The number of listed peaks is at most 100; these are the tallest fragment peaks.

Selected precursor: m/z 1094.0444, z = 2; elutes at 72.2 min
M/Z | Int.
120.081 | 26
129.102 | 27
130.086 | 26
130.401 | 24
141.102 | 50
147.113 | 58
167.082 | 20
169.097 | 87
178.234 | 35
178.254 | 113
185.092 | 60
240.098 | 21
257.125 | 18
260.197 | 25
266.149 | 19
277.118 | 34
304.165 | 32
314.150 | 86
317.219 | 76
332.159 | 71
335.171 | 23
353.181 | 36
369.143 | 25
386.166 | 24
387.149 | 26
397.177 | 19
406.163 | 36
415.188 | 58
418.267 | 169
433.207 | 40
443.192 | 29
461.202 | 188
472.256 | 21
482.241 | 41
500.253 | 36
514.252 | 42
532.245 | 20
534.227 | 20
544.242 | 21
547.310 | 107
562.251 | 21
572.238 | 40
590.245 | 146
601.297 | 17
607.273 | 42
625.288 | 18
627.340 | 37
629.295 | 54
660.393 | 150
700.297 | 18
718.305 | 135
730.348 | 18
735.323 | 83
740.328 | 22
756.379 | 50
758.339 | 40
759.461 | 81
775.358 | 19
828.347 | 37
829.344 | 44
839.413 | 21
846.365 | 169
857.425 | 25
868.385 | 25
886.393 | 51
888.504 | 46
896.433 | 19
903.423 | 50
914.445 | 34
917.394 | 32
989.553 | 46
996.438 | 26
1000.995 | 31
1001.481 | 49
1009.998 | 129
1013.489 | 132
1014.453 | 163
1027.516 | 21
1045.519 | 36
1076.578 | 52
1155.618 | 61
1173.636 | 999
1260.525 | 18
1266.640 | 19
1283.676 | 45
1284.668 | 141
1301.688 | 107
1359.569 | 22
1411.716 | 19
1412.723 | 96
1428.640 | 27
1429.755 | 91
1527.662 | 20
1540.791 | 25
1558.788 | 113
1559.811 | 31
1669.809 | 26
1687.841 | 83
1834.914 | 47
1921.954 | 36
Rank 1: PAPSFEEQQPSTEVLETGIK (confidence 0.99)
Formula: C96H151N23O35
Mass error: -0.0 ppm
Bonds covered: 19 of 19
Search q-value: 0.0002
Source protein: ATP synthase subunit beta (atpD, Q2RFX9)
Protein positions: 113-132
Observed mass: 2186.074 Da
Order not shown by the fragments: none
Annotation: 120.081 = imm. F, 129.102 = y_1-18, 130.086 = y_1-17, 141.102 = a_2, 147.113 = y_1, 167.082 = int(PS-18), 169.097 = b_2, 185.092 = int(PS), 257.125 = int(QQ), 260.197 = y_2, 266.149 = b_3, 277.118 = int(FE), 314.150 = int(PSF-18), 317.219 = y_3, 332.159 = int(PSF), 335.171 = b_4-18, 353.181 = b_4, 369.143 = int(EEQ-18), 386.166 = int(EQQ), 387.149 = int(EEQ), 406.163 = int(FEE), 418.267 = y_4, 461.202 = int(PSFE), 472.256 = a_5, 482.241 = b_5-18, 500.253 = b_5, 514.252 = int(PSTEV), 547.310 = y_5, 590.245 = int(PSFEE), 601.297 = a_6, 627.340 = int(PSTEVL), 629.295 = b_6, 660.393 = y_6, 718.305 = int(PSFEEQ), 740.328 = b_7-18, 758.339 = b_7, 759.461 = y_7, 868.385 = b_8-18, 886.393 = b_8, 888.504 = y_8, 989.553 = y_9, 996.438 = b_9-18, 1000.995 = y_18-18^2+, 1001.481 = y_18-17^2+, 1009.998 = y_18^2+, 1014.453 = b_9, 1045.519 = y_19^2+, 1076.578 = y_10, 1155.618 = y_11-18, 1173.636 = y_11, 1283.676 = y_12-18, 1284.668 = y_12-17, 1301.688 = y_12, 1412.723 = y_13-17, 1428.640 = b_13, 1429.755 = y_13, 1540.791 = y_14-18, 1558.788 = y_14, 1687.841 = y_15, 1834.914 = y_16, 1921.954 = y_17

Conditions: The specimen is from Moorella thermoacetica ATCC 39073. Sample conditions: strain: ATCC 39073. For digestion, trypsin was used. Data were collected with HCD fragmentation on Orbitrap Fusion Lumos.